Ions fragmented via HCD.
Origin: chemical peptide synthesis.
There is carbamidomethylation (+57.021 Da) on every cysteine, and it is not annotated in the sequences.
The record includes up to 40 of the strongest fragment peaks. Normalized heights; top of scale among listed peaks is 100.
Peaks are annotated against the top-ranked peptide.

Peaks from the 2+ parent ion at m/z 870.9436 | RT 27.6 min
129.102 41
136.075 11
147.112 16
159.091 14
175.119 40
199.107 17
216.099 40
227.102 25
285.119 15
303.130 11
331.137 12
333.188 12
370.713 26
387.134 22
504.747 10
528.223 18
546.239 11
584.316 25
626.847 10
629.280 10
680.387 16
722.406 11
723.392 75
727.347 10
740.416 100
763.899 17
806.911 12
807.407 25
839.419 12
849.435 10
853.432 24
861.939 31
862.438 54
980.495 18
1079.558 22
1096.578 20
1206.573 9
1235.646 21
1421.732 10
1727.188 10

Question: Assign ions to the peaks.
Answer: 175.12 (y1) | 333.19 (y3) | 740.42 (y7) | 1096.58 (y10) | 626.85 (y12^2) | 216.10 (b2) | 303.13 (b3) | 546.24 (b5) | 722.41 (y7-18) | 723.39 (y7-17) | 980.50 (y9-17) | 1079.56 (y10-17) | 1235.65 (y12-17) | 1421.73 (y13-17) | 285.12 (b3-18) | 528.22 (b5-18) | 727.35 (b7-17) | 861.94 (prec-18^2) | 862.44 (prec-17^2) | 199.11 (int. EP-28) | 227.10 (int. EP) | 159.09 (Imm-W)

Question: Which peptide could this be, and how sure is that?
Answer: NTSWGVVQEPPGRASR [99%]

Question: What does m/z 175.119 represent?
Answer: Identity of m/z 175.119: y1 - the last residue (R), charge 1+.

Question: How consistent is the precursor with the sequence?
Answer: Calculated m/z 870.9424 implies an error of +1.3 ppm.

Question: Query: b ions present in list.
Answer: b2, b3 and b5.